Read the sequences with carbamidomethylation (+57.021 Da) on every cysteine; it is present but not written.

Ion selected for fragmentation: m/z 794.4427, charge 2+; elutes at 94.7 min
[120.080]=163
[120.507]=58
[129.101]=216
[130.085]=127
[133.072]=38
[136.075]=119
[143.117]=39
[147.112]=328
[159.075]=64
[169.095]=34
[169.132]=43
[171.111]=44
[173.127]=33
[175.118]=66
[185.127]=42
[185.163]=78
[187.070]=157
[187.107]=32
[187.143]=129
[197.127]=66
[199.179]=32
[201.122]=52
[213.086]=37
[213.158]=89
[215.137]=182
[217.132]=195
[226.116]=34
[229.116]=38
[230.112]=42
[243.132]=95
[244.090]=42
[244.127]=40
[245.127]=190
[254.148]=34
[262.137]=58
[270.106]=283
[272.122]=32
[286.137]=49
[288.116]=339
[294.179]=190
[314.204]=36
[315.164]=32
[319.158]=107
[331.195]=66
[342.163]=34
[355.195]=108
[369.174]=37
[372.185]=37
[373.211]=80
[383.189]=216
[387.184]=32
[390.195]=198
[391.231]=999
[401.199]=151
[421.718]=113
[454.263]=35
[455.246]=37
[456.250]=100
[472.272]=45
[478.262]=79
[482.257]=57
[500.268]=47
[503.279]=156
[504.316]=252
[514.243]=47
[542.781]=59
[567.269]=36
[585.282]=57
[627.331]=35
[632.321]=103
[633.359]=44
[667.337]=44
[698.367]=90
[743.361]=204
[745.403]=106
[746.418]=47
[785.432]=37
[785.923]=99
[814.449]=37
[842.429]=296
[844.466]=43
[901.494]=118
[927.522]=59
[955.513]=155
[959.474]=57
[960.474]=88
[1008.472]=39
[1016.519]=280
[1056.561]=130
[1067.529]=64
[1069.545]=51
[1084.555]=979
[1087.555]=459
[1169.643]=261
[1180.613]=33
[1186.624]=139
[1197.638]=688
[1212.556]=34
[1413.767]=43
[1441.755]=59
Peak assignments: y1 at 147.112; y2 at 294.179; y3 at 391.231; y4 at 504.316; y5 at 633.359; b4 at 456.250; b7 at 743.361; b7++ at 372.185; b8 at 842.429; b8++ at 421.718; b9 at 955.513; b9++ at 478.262; b10 at 1084.555; b10++ at 542.781; b11 at 1197.638; b13 at 1441.755; y1-H2O at 129.101; y1-NH3 at 130.085; b10-NH3 at 1067.529; b11-NH3 at 1180.613; a9 at 927.522; a10 at 1056.561; a11 at 1169.643; a13 at 1413.767; p-H2O++ at 785.432; p-NH3++ at 785.923; int. VA-CO at 143.117; int. GT at 159.075; int. VA at 171.111; int. VL-CO at 185.163; int. EG at 187.070; int. Q(+0.98)V-CO at 201.122; int. VL at 213.158; int. LE-CO at 215.137; int. PF-CO at 217.132; int. Q(+0.98)V at 229.116; int. LE at 243.132; int. PF at 245.127; int. EGT-H2O at 270.106; int. EGT at 288.116; int. GTQ(+0.98)V at 387.184; Imm-F at 120.080
First choice: RVAEGTQ(+0.98)VLELPFK [probable]
Mods: deamidation on Q7
Precursor error: +2.5 ppm
Intensity explained: 64%
Bonds covered: 8 of 13
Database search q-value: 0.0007
Source protein: Antithrombin-III (SERPINC1, P01008)
Protein positions: 294-307
Species: Homo sapiens
Measured neutral mass: 1586.871 Da

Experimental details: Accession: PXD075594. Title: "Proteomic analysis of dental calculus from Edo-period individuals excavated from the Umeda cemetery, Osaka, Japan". Sample organism: Homo sapiens. The sample: material: dental calculus (archaeological). Protease used: trypsin. Recorded with HCD fragmentation (instrument: Q Exactive Plus).